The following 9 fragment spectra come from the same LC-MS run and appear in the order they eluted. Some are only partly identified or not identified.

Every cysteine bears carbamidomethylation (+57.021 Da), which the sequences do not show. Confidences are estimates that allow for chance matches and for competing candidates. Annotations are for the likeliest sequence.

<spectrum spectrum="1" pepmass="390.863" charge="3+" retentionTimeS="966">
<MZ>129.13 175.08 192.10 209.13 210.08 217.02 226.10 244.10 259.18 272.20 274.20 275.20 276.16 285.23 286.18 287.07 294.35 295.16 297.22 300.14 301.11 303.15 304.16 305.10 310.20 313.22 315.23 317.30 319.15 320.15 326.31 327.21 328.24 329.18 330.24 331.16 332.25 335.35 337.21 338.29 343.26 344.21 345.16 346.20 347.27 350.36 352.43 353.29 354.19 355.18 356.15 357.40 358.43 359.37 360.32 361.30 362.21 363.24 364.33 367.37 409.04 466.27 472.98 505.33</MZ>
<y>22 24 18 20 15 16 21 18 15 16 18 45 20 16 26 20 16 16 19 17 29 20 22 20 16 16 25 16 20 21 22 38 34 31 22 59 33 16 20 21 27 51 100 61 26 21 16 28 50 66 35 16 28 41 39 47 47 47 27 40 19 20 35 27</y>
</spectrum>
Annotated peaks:
* 209.13 = b2
* 275.20 = y2
* 337.21 = b3
* 353.29 = y6^2
* 367.37 = y9^3
* 466.27 = b4
* 505.33 = y4
Peptide matches:
* AHQEAETEKK 0.75
* other 0.25

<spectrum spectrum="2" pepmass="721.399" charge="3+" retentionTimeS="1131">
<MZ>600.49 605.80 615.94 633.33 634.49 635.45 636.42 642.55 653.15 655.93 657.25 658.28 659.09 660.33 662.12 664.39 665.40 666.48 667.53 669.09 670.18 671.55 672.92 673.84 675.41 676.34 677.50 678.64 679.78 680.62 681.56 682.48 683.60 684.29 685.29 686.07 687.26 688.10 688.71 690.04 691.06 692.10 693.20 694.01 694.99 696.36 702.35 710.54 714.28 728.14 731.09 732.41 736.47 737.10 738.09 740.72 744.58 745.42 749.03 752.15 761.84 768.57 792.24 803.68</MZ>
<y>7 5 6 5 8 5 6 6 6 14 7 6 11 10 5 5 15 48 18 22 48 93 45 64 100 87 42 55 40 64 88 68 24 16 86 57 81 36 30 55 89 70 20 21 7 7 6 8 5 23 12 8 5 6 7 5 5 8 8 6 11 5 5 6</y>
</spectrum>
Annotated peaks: none made
Peptide matches: no peptide assigned

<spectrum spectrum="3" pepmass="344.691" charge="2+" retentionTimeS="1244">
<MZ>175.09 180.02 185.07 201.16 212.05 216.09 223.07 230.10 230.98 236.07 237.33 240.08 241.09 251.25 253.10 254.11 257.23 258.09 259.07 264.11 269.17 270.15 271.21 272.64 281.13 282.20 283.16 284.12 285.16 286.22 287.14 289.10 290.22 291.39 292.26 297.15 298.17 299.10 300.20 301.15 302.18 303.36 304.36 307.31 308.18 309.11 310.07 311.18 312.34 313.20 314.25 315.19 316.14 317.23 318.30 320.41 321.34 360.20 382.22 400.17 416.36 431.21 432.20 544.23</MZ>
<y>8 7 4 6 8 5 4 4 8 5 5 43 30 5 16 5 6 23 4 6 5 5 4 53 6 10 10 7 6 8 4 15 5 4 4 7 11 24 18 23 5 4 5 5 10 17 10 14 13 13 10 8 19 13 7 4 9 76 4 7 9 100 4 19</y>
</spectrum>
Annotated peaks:
* 175.09 = y1
* 230.10 = a2
* 240.08 = b2-H2O
* 258.09 = b2
* 289.10 = y3
* 301.15 = a3
* 311.18 = b3-H2O
* 360.20 = y4
* 382.22 = b4-H2O
* 400.17 = b4
* 431.21 = y5
* 432.20 = y5 M+1
Peptide matches:
* KEAAGGR 0.60
* other 0.40

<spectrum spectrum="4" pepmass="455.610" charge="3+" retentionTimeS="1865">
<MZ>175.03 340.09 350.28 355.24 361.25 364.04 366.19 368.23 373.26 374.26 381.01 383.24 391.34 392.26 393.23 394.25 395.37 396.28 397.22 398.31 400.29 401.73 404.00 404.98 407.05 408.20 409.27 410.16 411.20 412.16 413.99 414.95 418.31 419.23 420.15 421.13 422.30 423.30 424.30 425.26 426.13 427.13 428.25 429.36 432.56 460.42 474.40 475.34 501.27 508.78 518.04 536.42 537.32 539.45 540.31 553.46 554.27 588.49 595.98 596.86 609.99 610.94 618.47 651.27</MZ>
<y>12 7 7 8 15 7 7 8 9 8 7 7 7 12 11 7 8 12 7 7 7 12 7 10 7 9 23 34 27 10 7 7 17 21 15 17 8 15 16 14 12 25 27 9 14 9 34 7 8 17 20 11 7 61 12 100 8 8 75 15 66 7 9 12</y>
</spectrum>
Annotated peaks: none made
Peptide matches: no peptide assigned

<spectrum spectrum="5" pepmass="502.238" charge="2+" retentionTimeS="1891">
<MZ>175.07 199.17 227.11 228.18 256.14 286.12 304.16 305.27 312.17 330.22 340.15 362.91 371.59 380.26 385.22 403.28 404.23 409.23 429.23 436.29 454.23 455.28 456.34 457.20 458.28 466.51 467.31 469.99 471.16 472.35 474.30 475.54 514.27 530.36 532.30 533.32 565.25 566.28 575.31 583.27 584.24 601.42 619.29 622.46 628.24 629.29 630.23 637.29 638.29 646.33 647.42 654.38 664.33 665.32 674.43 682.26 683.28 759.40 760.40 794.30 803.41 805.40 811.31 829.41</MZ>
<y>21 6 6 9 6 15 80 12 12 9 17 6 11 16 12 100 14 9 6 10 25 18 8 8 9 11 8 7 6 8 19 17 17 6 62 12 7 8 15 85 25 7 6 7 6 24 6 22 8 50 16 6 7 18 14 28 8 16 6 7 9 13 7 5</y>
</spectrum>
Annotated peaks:
* 175.07 = y1
* 227.11 = b2-H2O
* 286.12 = y2-H2O
* 304.16 = y2
* 330.22 = a3
* 340.15 = b3-H2O
* 380.26 = y6^2
* 385.22 = y3-H2O
* 403.28 = y3
* 404.23 = y3 M+1
* 454.23 = b4-H2O
* 472.35 = b4
* 514.27 = y4-H2O
* 532.30 = y4
* 533.32 = y4 M+1
* 583.27 = b5-H2O
* 628.24 = y5-H2O
* 629.29 = y5-NH3
* 630.23 = y5-NH3 M+1
* 646.33 = y5
* 647.42 = y5 M+1
* 682.26 = b6-H2O
* 759.40 = y6
* 760.40 = y6 M+1
* 811.31 = b7-H2O
* 829.41 = b7
Peptide matches:
* EDLNEVER 0.95
Matched intensity: 63%; Backbone bonds with an ion: 6 of 7; From protein: Flagellum targeting protein kharon1 (TCDM_03483, V5B3K7)

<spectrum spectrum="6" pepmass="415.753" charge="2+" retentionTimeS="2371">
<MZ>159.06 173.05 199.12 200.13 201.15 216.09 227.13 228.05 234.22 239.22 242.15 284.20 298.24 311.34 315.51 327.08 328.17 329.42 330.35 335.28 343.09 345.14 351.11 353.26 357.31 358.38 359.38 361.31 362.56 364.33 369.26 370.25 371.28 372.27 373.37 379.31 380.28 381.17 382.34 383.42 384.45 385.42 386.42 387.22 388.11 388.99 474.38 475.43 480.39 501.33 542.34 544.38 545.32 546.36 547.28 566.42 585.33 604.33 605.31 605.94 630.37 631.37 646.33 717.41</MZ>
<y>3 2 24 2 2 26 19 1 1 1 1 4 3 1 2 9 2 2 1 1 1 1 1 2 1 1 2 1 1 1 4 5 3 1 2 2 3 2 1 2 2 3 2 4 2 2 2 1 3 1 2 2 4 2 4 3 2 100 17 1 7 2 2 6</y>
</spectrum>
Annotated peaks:
* 199.12 = a2
* 216.09 = y2-H2O
* 227.13 = b2
* 284.20 = b3
* 547.28 = y5
* 604.33 = y6
* 605.31 = y6 M+1
* 717.41 = y7
Peptide matches:
* LLGELASK 0.35
* other 0.65

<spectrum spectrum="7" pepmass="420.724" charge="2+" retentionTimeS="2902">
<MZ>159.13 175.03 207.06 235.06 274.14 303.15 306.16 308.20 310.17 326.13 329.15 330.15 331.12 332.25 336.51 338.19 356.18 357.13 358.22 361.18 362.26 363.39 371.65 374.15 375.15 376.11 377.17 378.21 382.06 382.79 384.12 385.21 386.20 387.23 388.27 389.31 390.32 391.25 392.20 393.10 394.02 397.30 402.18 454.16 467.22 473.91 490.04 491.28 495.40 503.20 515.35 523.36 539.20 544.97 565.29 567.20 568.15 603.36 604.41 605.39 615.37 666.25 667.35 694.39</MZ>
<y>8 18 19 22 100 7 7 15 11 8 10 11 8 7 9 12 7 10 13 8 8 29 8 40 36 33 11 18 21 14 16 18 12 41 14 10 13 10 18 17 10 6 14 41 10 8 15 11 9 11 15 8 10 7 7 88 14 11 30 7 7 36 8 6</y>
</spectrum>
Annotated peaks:
* 175.03 = y1
* 274.14 = y2
* 306.16 = b4-NH3
* 308.20 = y5^2
* 387.23 = y3
* 388.27 = y3 M+1
* 454.16 = b5
* 567.20 = b6
* 568.15 = b6 M+1
* 615.37 = y5
* 666.25 = b7
* 667.35 = b7 M+1
Peptide matches:
* [-17.0265]-QGGPMLVR 0.55
* other 0.45

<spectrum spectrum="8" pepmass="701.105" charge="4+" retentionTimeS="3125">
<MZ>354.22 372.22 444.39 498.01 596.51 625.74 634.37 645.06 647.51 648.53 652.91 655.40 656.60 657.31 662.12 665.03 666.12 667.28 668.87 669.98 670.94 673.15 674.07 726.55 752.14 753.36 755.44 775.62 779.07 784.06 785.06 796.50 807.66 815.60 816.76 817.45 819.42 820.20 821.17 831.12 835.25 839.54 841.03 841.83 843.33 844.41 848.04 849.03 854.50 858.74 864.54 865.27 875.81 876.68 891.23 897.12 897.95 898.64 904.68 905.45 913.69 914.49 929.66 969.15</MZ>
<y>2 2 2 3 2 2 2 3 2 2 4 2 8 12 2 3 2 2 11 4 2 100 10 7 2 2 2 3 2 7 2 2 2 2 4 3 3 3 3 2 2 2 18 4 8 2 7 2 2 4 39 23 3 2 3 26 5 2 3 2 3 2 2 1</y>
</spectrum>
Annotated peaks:
* 784.06 = y12^2
* 841.03 = y20^3
* 848.04 = y13^2
* 864.54 = y21^3
* 865.27 = b8
* 897.12 = y22^3
* 904.68 = y14^2
Peptide matches:
* LPAADRLQELQDLM[+15.9949]FRENENNLR 0.95
Matched intensity: 31%; Backbone bonds with an ion: 7 of 22; From protein: C2 domain-containing protein (TCDM_11424, V5B4V3)

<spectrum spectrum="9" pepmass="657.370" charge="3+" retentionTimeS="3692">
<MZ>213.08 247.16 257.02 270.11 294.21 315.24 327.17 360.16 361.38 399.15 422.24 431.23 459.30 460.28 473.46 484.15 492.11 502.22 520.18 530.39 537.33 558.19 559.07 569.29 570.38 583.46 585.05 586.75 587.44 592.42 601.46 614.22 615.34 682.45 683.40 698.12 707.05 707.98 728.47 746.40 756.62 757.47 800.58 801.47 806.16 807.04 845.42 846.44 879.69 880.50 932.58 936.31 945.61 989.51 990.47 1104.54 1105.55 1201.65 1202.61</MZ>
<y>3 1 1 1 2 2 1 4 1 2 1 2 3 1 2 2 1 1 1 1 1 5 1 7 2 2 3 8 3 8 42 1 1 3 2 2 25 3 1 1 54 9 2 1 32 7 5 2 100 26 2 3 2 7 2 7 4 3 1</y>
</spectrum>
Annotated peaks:
* 213.08 = b2
* 360.16 = b3
* 431.23 = a4
* 459.30 = b4
* 460.28 = b4 M+1
* 558.19 = b5
* 559.07 = b5 M+1
* 585.05 = y10^2
* 586.75 = y15^3
* 707.05 = y12^2
* 756.62 = y13^2
* 806.16 = y14^2
* 879.69 = y15^2
* 936.31 = y16^2
Peptide matches:
* VLFVVEDADEVIRPLQK 0.90
Matched intensity: 58%; Backbone bonds with an ion: 6 of 16; From protein: Cytoskeleton-associated protein CAP5.5 (TCDM_05540, V5DES7)

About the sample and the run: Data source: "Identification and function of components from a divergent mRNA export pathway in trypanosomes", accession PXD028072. Material from Trypanosoma cruzi Dm28c was analysed. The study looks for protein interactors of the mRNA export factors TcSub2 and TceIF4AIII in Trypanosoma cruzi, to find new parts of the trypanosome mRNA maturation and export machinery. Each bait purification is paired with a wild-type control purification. Proteolysis: trypsin. Spectra were acquired on LTQ Orbitrap XL ETD. Fragment masses are of low resolution, good to about 0.5 m/z.